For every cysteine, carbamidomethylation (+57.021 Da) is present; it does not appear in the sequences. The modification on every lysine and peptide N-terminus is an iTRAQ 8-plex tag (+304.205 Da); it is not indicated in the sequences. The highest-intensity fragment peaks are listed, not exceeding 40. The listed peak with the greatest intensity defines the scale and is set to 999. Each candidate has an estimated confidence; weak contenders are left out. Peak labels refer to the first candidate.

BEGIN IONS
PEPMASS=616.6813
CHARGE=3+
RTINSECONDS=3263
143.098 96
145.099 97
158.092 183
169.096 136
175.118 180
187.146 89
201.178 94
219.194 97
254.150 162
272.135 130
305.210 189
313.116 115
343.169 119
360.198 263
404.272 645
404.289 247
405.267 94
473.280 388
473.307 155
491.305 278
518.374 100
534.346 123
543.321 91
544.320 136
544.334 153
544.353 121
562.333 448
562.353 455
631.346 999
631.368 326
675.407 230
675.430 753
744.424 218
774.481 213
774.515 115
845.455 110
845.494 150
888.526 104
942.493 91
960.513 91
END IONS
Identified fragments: 175.118 = y1 +R; 360.198 = y4 +AGG; 473.280 = y5 +L; 631.346 = y7 +GT; 744.424 = y8 +I; 845.494 = y9 +T; 960.513 = y10 +D; 404.289 = b1 +V; 491.305 = b2 +S; 562.353 = b3 +A; 675.430 = b4 +L; 774.515 = b5 +V; 158.092 = y1-NH3; 272.135 = y3-NH3; 343.169 = y4-NH3; 942.493 = y10-H2O; 473.307 = b2-H2O; 544.334 = b3-H2O; 534.346 = a3; 305.210 = tag ion
Rank 1: VSALVNDTIGTLAGGR, almost certain
Molecular formula: C72[13C]7H138N23[15N]O26
Error: -10.7 ppm
Backbone bonds with an ion: 12 of 15
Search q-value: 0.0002
Observed mass: 1847.022 Da
Residues whose order the peaks leave open: G10-T11, A13-G15

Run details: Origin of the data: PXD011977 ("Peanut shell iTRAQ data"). Sample: Arachis hypogaea. Proteolysis was carried out with trypsin. Instrument used: TripleTOF 5600.